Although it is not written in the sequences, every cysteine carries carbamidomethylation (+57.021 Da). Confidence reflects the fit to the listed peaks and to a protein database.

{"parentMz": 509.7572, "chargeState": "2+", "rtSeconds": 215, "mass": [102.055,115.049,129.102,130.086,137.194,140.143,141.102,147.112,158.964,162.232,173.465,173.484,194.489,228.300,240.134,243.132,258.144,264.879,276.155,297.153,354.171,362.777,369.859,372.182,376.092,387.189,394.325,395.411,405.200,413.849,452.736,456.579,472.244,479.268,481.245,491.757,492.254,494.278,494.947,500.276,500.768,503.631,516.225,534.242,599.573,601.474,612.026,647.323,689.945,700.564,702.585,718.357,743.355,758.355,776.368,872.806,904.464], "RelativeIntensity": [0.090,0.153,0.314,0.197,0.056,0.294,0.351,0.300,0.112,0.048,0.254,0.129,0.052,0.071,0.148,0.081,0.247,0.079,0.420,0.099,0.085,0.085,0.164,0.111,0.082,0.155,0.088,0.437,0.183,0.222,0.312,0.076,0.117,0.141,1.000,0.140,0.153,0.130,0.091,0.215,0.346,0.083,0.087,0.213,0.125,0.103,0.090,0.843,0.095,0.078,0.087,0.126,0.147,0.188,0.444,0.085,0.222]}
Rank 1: K[GG]ELEEEK (98%)
Modified residues: a diglycine remnant of ubiquitin on K1
Elemental formula: C42H71N11O18
Monoisotopic mass: 1017.4979 Da
Precursor error: +2.0 ppm
Explained intensity: 37%
Bonds covered: 6 of 6
Explained peaks: imm E 102.06, y1-H2O 129.10, y1-NH3 130.09, y1 147.11, y2-H2O 258.14, y2 276.16, b2-H2O 354.17, b2 372.18, y3-H2O 387.19, y3 405.20, y4-H2O 516.23, y4 534.24, y5 647.32, b5 743.36, y6-H2O 758.36, y6 776.37

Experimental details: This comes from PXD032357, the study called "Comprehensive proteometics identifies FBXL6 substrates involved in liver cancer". The sample was sourced from Mus musculus. Tissue ground in liquid nitrogen, lysed in 8 M urea with protease inhibitors and sonicated; proteins digested and ubiquitinated peptides enriched for label-free quantitative ubiquitomics on an Orbitrap Fusion. The protein sample was treated with trypsin for digestion. The instrument was Orbitrap Fusion, and the fragmentation method was HCD.